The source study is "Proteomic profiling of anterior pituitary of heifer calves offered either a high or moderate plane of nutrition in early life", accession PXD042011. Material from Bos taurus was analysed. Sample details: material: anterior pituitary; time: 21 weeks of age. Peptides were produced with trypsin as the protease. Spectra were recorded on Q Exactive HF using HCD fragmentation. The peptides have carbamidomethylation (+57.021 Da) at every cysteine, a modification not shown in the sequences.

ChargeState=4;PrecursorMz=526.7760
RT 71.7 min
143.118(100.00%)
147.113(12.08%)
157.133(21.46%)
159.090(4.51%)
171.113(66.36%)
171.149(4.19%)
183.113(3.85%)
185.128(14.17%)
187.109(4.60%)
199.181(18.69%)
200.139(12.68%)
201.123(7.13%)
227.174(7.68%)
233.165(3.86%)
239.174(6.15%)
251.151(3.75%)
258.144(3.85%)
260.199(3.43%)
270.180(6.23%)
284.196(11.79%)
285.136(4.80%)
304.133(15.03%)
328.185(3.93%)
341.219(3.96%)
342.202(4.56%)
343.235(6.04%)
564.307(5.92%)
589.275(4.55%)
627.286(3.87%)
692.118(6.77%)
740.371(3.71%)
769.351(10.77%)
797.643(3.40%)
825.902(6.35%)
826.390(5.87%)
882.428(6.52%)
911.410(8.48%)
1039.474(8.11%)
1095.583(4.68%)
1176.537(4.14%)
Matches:
1) AVVALIDVFHQYSGREGDK - almost certain
Modified residues: none | Chemical formula: C94H146N26O29 | Theoretical neutral mass: 2103.0749 Da | Share of listed intensity explained: 73% | Backbone bonds with an ion: 9 of 18 | Species: Bos taurus | Order not shown by the fragments: A1-V2, D7-F9, Y12-D18
Annotation: 143.118 = a2, 147.113 = y1, 157.133 = internal AL-CO, 171.113 = b2, 185.128 = internal AL, 199.181 = internal LI-CO, 227.174 = internal LI, 270.180 = b3, 284.196 = internal VAL, 285.136 = internal FH, 328.185 = internal IDV, 341.219 = b4, 342.202 = internal LID, 769.351 = y13 2+, 825.902 = y14 2+, 882.428 = y15 2+, 911.410 = y8, 1039.474 = y9, 1176.537 = y10